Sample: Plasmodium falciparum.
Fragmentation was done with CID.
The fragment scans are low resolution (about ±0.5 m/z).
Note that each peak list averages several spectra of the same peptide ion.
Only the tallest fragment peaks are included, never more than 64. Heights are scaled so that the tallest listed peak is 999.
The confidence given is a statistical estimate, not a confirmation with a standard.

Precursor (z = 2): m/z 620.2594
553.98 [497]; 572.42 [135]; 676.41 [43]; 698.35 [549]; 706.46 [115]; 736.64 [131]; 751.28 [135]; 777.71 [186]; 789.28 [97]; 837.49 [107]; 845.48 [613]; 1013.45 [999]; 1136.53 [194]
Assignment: NIS(+79.97)FDFMGTK
Estimated probability: 90%
Alternative assignments: none close
Modified residues: phosphorylation on S3
Share of listed intensity explained: 36%
Fragment ions: 845.48 y7, 698.35 y6, 706.46 b6-H3PO4, 837.49 b7-H3PO4